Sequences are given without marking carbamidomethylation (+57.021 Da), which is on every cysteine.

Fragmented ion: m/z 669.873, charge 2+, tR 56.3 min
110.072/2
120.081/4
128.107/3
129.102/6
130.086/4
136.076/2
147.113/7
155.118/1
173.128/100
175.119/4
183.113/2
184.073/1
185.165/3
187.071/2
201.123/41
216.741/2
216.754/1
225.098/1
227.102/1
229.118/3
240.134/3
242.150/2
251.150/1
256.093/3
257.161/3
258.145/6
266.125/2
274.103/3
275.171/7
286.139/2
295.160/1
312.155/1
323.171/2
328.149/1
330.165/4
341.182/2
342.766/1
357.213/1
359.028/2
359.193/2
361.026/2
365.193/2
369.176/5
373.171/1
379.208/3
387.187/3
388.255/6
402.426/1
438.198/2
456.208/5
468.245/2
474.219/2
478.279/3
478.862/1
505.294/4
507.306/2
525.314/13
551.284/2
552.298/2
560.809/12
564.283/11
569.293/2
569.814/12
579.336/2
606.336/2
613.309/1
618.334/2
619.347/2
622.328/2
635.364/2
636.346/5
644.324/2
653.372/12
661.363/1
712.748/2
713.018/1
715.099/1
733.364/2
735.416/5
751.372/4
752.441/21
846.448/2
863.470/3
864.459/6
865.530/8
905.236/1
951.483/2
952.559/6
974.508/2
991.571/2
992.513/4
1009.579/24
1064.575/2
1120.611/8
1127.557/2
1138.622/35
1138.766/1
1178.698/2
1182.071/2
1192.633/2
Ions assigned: 173.128 a2, 201.123 b2, 1138.622 y10, 1009.579 y9, 752.441 y6, 525.314 y4, 653.372 y5, 569.814 y10²⁺, 560.809 y10-H2O²⁺, 865.530 y7, 1120.611 y10-H2O, 147.113 y1, 275.171 y2, 952.559 y8, 129.102 y1-H2O, 258.145 y2-NH3, 388.255 y3, 735.416 y6-NH3, 636.346 y5-NH3, 456.208 b5-H2O, 369.176 b4-H2O, 330.165 b3, 505.294 y9²⁺, 130.086 y1-NH3, 478.279 IVQH internal, 274.103 EGS internal, 229.118 VE internal, 256.093 EGS-H2O internal, 387.187 b4, 257.161 y2-H2O, 379.208 QHL internal, 569.293 b6-H2O, 110.072 immonium H, 242.150 LQ internal, 619.347 y11²⁺, 365.193 VQH internal, 1064.575 b10, 187.071 EG internal, 507.306 y4-H2O, 951.483 b9, 991.571 y9-H2O, 286.139 VEG internal, 183.113 b2-H2O, 266.125 QH internal, 359.193 a4, 1192.633 b11, 474.219 b5, 661.363 precursor-NH3²⁺, 312.155 b3-H2O, 251.150 HL internal, 373.171 VEGS internal, 357.213 GSIV internal
Top hit: TVEGSIVQHLQK
Match confidence: high
Intensity explained: 79%
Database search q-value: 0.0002
Protein match: Cytoplasm protein (A0A0F7SJK3)
Residues: 115-126

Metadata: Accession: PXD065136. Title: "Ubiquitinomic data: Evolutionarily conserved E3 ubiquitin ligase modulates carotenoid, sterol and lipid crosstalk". Origin (species): Phaffia rhodozyma. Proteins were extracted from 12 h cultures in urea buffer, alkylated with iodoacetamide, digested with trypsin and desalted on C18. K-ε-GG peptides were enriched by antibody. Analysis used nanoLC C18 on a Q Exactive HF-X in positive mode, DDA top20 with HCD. Sample details: strain: CBS 6938; genotype: wild type; material: cells; time: 12 h culture; extract: K-ε-GG ubiquitin remnant peptide enrichment. Cleaved with trypsin. Note that the data were acquired on Q Exactive HF-X with HCD fragmentation.